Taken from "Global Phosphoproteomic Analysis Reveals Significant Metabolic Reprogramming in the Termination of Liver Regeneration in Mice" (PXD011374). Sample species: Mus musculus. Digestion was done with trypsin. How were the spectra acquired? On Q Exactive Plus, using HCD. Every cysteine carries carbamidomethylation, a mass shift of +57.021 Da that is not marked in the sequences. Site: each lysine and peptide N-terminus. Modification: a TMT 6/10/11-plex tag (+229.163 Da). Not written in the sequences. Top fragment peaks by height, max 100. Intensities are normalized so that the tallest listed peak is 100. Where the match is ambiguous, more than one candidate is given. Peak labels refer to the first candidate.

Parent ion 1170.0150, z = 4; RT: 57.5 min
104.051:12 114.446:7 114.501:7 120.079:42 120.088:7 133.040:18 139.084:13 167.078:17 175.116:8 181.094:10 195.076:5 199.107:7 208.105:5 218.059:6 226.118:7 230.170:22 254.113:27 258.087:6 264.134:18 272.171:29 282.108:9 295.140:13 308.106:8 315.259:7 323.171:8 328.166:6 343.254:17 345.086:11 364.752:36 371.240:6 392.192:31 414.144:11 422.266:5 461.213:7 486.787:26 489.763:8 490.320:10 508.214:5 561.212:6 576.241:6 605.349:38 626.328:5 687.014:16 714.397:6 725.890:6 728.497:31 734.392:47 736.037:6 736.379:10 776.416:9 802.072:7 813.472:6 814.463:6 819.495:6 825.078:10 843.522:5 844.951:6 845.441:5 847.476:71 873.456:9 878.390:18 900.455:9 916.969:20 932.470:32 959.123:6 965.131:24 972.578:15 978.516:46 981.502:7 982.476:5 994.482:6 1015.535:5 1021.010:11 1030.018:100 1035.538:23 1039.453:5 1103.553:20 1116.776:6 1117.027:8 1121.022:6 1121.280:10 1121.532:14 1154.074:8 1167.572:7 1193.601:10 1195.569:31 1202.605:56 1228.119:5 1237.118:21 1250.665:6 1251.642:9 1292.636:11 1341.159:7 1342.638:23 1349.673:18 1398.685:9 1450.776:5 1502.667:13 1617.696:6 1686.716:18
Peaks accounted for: 272.171 [y2 +PR], 371.240 [y3 +V], 728.497 [y4 +K], 364.752 [y4(2+)], 843.522 [y5 +D], 422.266 [y5(2+)], 486.787 [y6(2+) +E], 1250.665 [y8 +YD], 1450.776 [y10 +SL], 725.890 [y10(2+)], 776.416 [y11(2+) +T], 844.951 [y12(2+) +H], 873.456 [y13(2+) +G], 916.969 [y14(2+) +S], 1030.018 [y16(2+) +PE], 687.014 [y16(3+)], 1103.553 [y17(2+) +F], 736.037 [y17(3+)], 1154.074 [y18(2+) +T], 1202.605 [y19(2+) +P], 802.072 [y19(3+)], 965.131 [y23(3+)], 343.254 [b1 +I], 490.320 [b2 +F], 605.349 [b3 +D], 734.392 [b4 +E], 847.476 [b5 +I], 978.516 [b6 +M], 1035.538 [b7 +G], 1195.569 [b8 +C], 1342.638 [b9 +F], 1502.667 [b10 +C], 1617.696 [b11 +D], 1021.010 [y16-H2O(2+)], 1193.601 [y19-H2O(2+)], 1237.118 [y20-H3PO4(2+)], 1349.673 [y22-H3PO4(2+)], 1686.716 [b12-H3PO4], 315.259 [a1], 1167.572 [a8], 199.107 [int PT], 218.059 [int GC], 226.118 [int PQ], 308.106 [int CF], 323.171 [int PPQ], 508.214 [int PESGH], 104.051 [immonium M], 120.079 [immonium F], 230.170 [cleaved tag]
Leading candidate: IFDEIMGCFCDS(+79.97)PPQS(+79.97)PTFPESGHTSLYDEDKVPR (confident)
Molecular formula: C193[13C]8H302N46[15N]2O70P2S3; Observed mass: 4676.031 Da